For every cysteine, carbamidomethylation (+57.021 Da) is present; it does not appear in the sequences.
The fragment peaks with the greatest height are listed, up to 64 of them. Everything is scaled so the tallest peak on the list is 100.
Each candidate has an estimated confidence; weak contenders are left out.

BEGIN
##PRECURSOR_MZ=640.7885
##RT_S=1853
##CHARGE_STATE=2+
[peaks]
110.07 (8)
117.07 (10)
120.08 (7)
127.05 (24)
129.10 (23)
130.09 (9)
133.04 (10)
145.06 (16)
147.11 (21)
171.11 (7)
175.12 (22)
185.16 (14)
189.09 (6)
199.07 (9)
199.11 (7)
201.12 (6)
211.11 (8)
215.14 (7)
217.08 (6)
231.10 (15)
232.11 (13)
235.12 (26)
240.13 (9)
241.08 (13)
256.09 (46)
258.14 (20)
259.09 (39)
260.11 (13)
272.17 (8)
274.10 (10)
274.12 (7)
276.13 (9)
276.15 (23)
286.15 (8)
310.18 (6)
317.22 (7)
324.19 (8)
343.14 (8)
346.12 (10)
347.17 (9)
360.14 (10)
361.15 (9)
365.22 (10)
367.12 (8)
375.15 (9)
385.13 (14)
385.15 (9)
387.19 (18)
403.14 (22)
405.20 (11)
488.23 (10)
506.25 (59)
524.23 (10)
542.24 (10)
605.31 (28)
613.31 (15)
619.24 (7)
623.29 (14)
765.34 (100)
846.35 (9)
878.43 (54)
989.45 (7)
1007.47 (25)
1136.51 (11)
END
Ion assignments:
147.11 y1 +K
276.15 y2 +E
405.20 y3 +E
506.25 y4 +T
605.31 y5 +V
765.34 y6 +C
878.43 y7 +I
1007.47 y8 +E
1136.51 y9 +E
145.06 b2 +GS
274.10 b3 +E
403.14 b4 +E
129.10 y1-18
130.09 y1-17
258.14 y2-18
387.19 y3-18
488.23 y4-18
127.05 b2-18
256.09 b3-18
385.13 b4-18
117.07 a2
375.15 a4
189.09 internal SE-28
199.07 internal SE-18
201.12 internal VT
217.08 internal SE
231.10 internal TE
232.11 internal CV-28
241.08 internal EE-18
259.09 internal EE
260.11 internal CV
274.12 internal IC
343.14 internal CVT-18
346.12 internal SEE
360.14 internal TEE
361.15 internal CVT
133.04 immonium C(cam)
Assignment: GSEEICVTEEK (confidence 0.99)
Mods: only the fixed ones
Elemental formula: C51H85N13O23S
Precursor error: +1.8 ppm
Cleavages seen: 9 of 10
Protein match: Transcription factor TFIIIB component B'' homolog (BDP1, A6H8Y1)
Protein positions: 1294-1304
Neutral mass: 1279.562 Da
Order not shown by the fragments: G1-S2

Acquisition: Sampled organism(s): Homo sapiens. Sample details: clinical group: histologically normal; time: adult; material: B cells; extract: basic reversed-phase peptide fractionation; method: basic reversed-phase fractionation, LTQ Orbitrap Elite; fraction: 09. Protein digestion was performed with trypsin. Fragmentation type: HCD.